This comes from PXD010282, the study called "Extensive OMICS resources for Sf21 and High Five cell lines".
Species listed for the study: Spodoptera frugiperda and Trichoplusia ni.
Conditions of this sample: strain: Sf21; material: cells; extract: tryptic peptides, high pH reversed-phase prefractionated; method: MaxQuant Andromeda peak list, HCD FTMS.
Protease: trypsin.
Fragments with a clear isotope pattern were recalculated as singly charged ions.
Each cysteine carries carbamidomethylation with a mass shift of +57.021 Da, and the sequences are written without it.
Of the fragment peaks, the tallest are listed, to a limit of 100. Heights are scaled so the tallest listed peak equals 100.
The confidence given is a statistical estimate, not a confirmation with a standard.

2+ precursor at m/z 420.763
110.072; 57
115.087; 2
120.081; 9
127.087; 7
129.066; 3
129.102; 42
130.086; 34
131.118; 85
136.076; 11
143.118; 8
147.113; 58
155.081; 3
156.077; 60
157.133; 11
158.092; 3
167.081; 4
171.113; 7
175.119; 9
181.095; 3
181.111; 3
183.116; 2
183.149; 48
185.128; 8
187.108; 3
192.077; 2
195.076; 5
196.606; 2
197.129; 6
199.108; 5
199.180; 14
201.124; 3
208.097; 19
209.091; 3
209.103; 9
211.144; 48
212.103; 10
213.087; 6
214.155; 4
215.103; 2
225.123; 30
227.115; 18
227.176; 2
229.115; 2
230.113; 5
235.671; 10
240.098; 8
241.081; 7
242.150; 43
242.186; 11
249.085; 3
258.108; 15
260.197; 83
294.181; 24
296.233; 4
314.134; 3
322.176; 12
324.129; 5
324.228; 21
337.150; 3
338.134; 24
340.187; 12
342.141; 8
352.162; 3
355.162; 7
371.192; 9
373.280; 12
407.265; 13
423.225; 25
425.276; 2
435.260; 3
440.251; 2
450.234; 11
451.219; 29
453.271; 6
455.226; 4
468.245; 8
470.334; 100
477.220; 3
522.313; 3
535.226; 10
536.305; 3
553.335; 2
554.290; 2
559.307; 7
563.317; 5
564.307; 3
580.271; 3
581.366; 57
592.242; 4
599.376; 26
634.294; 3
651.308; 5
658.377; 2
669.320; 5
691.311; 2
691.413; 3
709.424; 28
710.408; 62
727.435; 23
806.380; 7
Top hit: LQEPIIK (prob. 0.99)
Monoisotopic mass: 839.5117 Da; Share of listed intensity explained: 60%; Backbone bonds with an ion: 6 of 6; Precursor neutral mass: 839.511 Da; Order not shown by the fragments: none
Fragment ions: y1-H2O 129.102 | y1-NH3 130.086 | y1 147.113 | int PI-CO 183.149 | int II-CO 199.180 | int PI 211.144 | a2 214.155 | b2-NH3 225.123 | int II 227.176 | int QE-CO 230.113 | y4(2+) 235.671 | int QE-H2O 240.098 | b2 242.150 | y2-H2O 242.186 | int QE 258.108 | y2 260.197 | int EPI-H2O 322.176 | int PII 324.228 | int QEP-H2O 337.150 | int EPI 340.187 | int QEP 355.162 | b3 371.192 | y3 373.280 | a4 440.251 | b4-H2O 450.234 | b4-NH3 451.219 | int EPII 453.271 | b4 468.245 | y4 470.334 | b5-H2O 563.317 | b5-NH3 564.307 | y5-H2O 581.366 | y5 599.376 | y6-H2O 709.424 | y6-NH3 710.408 | y6 727.435